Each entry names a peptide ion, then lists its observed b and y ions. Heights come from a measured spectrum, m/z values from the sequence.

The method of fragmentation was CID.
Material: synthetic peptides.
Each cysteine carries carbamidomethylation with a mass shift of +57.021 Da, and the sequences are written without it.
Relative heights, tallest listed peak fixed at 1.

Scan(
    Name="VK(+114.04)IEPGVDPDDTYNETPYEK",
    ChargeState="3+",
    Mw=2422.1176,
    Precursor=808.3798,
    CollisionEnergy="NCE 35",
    peak_mz=[276.155, 342.214, 369.711, 419.245, 439.219, 455.298, 476.759, 522.238, 525.285, 536.271, 572.761, 582.798, 584.340, 630.275, 637.319, 640.312, 690.836, 736.315, 738.414, 766.362, 772.367, 793.828, 829.389, 837.483, 843.362, 871.873, 880.405, 893.910, 920.400, 944.434, 952.510, 984.921, 992.960, 1041.463, 1043.468, 1074.492, 1139.013, 1144.516, 1164.589, 1259.543, 1279.616, 1374.570, 1380.664, 1471.622, 1586.649],
    ab=[0.02, 0.03, 0.08, 0.02, 0.02, 0.04, 0.03, 0.03, 0.01, 0.54, 0.02, 0.01, 0.20, 0.01, 0.29, 0.03, 0.19, 1.00, 0.07, 0.10, 0.10, 0.12, 0.06, 0.26, 0.01, 0.01, 0.28, 0.12, 0.16, 0.24, 0.42, 0.05, 0.01, 0.03, 0.12, 0.05, 0.04, 0.05, 0.02, 0.03, 0.02, 0.01, 0.01, 0.04, 0.02],
    label=["y2", "b2", "b6++", "b7++", "y3", "b3", "b8++", "y8++", "b9++", "y4", "y9++", "b10++", "b4", "y10++", "y5", "b11++", "b12++", "y12++", "b6", "y6", "b13++", "y13++", "b14++", "b7", "y14++", "y15++", "y7", "b15++", "y16++", "b16++", "b8", "y17++", "b17++", "y18++", "y8", "b18++", "b19++", "y9", "b10", "y10", "b11", "y11", "b12", "y12", "y13"]
)

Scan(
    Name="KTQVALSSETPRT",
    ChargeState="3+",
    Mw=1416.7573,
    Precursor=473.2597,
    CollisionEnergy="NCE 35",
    peak_mz=[187.113, 229.142, 230.150, 237.637, 264.661, 276.167, 302.158, 321.203, 345.674, 358.208, 364.719, 373.219, 389.190, 408.235, 445.733, 457.277, 481.251, 523.280, 528.314, 530.785, 603.310, 641.398, 645.338, 649.857, 690.342, 728.430, 777.374, 815.462, 944.505],
    ab=[0.04, 0.04, 0.02, 0.09, 0.09, 0.06, 0.04, 0.30, 0.21, 0.04, 0.38, 0.83, 0.32, 0.06, 0.11, 0.28, 0.04, 1.00, 0.49, 0.02, 0.34, 0.79, 0.02, 0.11, 0.17, 0.40, 0.13, 0.06, 0.04],
    label=["y3++", "b4++", "b2", "y4++", "b5++", "y2", "y5++", "b6++", "y6++", "b3", "b7++", "y3", "y7++", "b8++", "y8++", "b4", "y9++", "b10++", "b5", "y10++", "y5", "b6", "y12++", "b12++", "y6", "b7", "y7", "b8", "b9"]
)

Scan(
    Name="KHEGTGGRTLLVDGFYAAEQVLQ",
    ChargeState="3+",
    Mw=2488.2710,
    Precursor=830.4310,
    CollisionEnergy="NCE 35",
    peak_mz=[260.160, 487.287, 575.820, 616.330, 625.354, 682.868, 687.367, 711.378, 758.404, 784.913, 866.444, 901.963, 921.468, 937.481, 1002.003, 1066.032, 1068.536, 1115.566, 1125.557, 1172.108, 1240.584],
    ab=[0.05, 0.01, 0.01, 0.01, 0.09, 0.06, 0.01, 0.23, 0.02, 0.06, 0.09, 0.10, 0.02, 0.12, 0.13, 0.31, 0.02, 1.00, 0.02, 0.98, 0.01],
    label=["y2", "y4", "b11++", "y5", "b12++", "b13++", "y6", "b14++", "y7", "b15++", "b16++", "b17++", "y8", "b18++", "b19++", "b20++", "y9", "b21++", "y10", "b22++", "y11"]
)

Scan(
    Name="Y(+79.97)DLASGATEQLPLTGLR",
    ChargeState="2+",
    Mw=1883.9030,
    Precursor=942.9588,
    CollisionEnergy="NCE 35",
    peak_mz=[345.224, 359.064, 446.272, 472.148, 543.185, 559.356, 628.354, 630.217, 656.409, 671.870, 687.239, 707.388, 758.276, 763.930, 769.493, 859.323, 897.552, 988.366, 1026.594, 1116.425, 1127.642, 1198.679, 1229.509, 1255.700, 1326.561, 1342.733, 1413.770, 1439.645, 1540.693, 1710.799],
    ab=[0.05, 0.01, 0.07, 0.04, 0.04, 0.02, 0.01, 0.03, 1.00, 0.01, 0.02, 0.05, 0.08, 0.05, 0.22, 0.04, 0.17, 0.05, 0.15, 0.12, 0.24, 0.06, 0.44, 0.16, 0.02, 0.24, 0.03, 0.06, 0.04, 0.04],
    label=["y3", "b2", "y4", "b3", "b4", "y5", "y12++", "b5", "y6", "y13++", "b6", "y14++", "b7", "y15++", "y7", "b8", "y8", "b9", "y9", "b10", "y10", "y11", "b11", "y12", "b12", "y13", "y14", "b13", "b14", "b16"]
)

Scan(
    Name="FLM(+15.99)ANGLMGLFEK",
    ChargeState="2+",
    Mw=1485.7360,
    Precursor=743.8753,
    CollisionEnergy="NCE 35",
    peak_mz=[261.160, 276.155, 408.195, 423.224, 447.741, 479.232, 504.763, 536.308, 593.329, 613.799, 650.297, 724.370, 763.381, 837.454, 894.475, 951.443, 1008.518, 1064.527, 1079.555, 1211.595, 1226.591, 1339.675, 1340.638],
    ab=[0.09, 0.07, 0.27, 0.52, 0.01, 0.13, 0.01, 0.11, 0.94, 1.00, 0.09, 0.60, 0.10, 0.20, 0.84, 0.04, 0.46, 0.31, 0.80, 0.12, 0.40, 0.02, 0.14],
    label=["b2", "y2", "b3", "y3", "y8++", "b4", "y9++", "y4", "y5", "y11++", "b6", "y6", "b7", "y7", "y8", "b9", "y9", "b10", "y10", "b11", "y11", "y12", "b12"]
)

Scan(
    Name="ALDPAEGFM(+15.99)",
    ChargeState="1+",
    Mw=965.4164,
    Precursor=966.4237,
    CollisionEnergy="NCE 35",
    peak_mz=[313.122, 370.143, 499.186, 570.223, 597.288, 654.309, 667.276, 782.303, 801.378],
    ab=[0.02, 0.01, 0.06, 0.02, 0.28, 0.12, 0.78, 0.26, 1.00],
    label=["y2", "y3", "y4", "y5", "b6", "b7", "y6", "y7", "b8"]
)

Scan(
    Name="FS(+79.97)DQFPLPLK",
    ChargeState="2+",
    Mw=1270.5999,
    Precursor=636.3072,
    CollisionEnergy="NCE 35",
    peak_mz=[260.197, 315.074, 357.250, 421.760, 430.101, 470.334, 479.274, 558.160, 562.773, 567.386, 705.228, 714.455, 802.281, 842.513, 915.365, 957.540, 1012.418, 1124.539, 1125.502],
    ab=[0.03, 0.03, 0.68, 0.01, 0.03, 0.06, 0.04, 0.23, 0.03, 1.00, 0.24, 0.37, 0.01, 0.09, 0.20, 0.07, 0.01, 0.03, 0.07],
    label=["y2", "b2", "y3", "y7++", "b3", "y4", "y8++", "b4", "y9++", "y5", "b5", "y6", "b6", "y7", "b7", "y8", "b8", "y9", "b9"]
)

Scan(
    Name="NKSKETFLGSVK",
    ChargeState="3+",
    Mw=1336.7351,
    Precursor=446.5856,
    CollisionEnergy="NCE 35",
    peak_mz=[147.113, 229.640, 243.145, 246.181, 252.163, 294.161, 325.697, 330.177, 333.213, 344.685, 376.221, 390.235, 418.219, 440.742, 458.272, 474.761, 503.319, 504.790, 546.788, 548.306, 587.315, 596.322, 612.353, 650.387, 688.362, 751.435, 835.431],
    ab=[0.03, 0.02, 0.02, 0.02, 0.11, 0.07, 0.16, 0.02, 0.05, 0.17, 0.11, 1.00, 0.50, 0.09, 0.04, 0.42, 0.76, 0.03, 0.02, 0.01, 0.17, 0.07, 0.29, 0.21, 0.11, 0.07, 0.07],
    label=["y1", "b4++", "b2", "y2", "y5++", "b5++", "y6++", "b3", "y3", "b6++", "y7++", "y4", "b7++", "y8++", "b4", "b8++", "y5", "y9++", "b10++", "y10++", "b5", "b11++", "y11++", "y6", "b6", "y7", "b7"]
)